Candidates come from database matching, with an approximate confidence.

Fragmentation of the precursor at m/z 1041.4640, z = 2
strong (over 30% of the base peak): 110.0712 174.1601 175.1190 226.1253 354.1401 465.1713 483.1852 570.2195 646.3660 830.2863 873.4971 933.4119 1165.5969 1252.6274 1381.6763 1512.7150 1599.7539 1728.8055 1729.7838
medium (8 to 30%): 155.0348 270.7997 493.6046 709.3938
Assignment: ESHESMESYELNPFINR
Probability: 99%
Could also be: n/a
Molecular formula: C89H132N24O32S; Monoisotopic mass: 2080.9160 Da; Precursor error: -1.2 ppm; Matched intensity: 78%; Bond coverage: 10 of 16; Taxon: Homo sapiens; Neutral mass: 2080.913 Da; Cleavage: one end was not made by the enzyme; Order not shown by the fragments: E1-S2, Y9-E10, L11-N12, P13-N16
Assigned peaks: 110.0712 [imm(H)] | 175.1190 [y1] | 354.1401 [b3] | 465.1713 [b4-H2O] | 483.1852 [b4] | 570.2195 [b5] | 646.3660 [y5] | 830.2863 [b7] | 873.4971 [y7] | 933.4119 [y15 2+] | 1165.5969 [y9] | 1252.6274 [y10] | 1381.6763 [y11] | 1512.7150 [y12] | 1599.7539 [y13] | 1728.8055 [y14]

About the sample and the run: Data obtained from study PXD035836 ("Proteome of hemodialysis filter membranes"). Sample origin: Homo sapiens. Sample details: material: hemodialysis membrane eluate; clinical group: end stage renal disease; treatment: hemodialysis; extract: chaotropic buffer elution; time: day 9; method: Orbitrap Exploris 480 with FAIMS. Enzyme used for proteolysis: trypsin. Fragmentation was carried out by HCD.